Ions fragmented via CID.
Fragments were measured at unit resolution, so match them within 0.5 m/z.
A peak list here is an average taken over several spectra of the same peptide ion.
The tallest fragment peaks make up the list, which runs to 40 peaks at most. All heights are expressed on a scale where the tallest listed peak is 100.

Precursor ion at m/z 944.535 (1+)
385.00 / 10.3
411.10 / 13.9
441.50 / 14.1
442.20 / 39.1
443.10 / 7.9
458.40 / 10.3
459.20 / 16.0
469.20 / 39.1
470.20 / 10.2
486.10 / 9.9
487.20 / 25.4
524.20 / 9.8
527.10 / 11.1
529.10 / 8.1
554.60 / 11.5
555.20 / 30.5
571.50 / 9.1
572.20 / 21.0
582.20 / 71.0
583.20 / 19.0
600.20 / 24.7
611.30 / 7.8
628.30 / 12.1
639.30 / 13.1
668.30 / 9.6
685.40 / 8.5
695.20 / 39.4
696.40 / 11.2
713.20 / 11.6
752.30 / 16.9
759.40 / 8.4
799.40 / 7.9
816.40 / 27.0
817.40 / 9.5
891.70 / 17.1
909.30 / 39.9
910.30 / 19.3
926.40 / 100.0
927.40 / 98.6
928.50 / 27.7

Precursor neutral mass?
(m/z − 1.00728) × 1 = 943.528 Da.

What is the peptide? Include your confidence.
AGGMGLILGR [almost certain, 99%]

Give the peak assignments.
m/z 628.30: y6
m/z 759.40: y7
m/z 816.40: y8
m/z 487.20: b6
m/z 600.20: b7
m/z 611.30: y6-NH3
m/z 799.40: y8-NH3
m/z 469.20: b6-H2O
m/z 582.20: b7-H2O
m/z 695.20: b8-H2O
m/z 752.30: b9-H2O
m/z 459.20: a6
m/z 572.20: a7
m/z 685.40: a8
m/z 926.40: parent-H2O
m/z 470.20: b6-H2O 13C
m/z 583.20: b7-H2O 13C
m/z 817.40: y8 13C

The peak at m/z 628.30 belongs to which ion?
You are looking at y6 at m/z 628.30, which corresponds to the last 6 residues (GLILGR), charge 1+.

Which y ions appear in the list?
y6, y7 and y8.

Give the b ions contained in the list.
b6 and b7.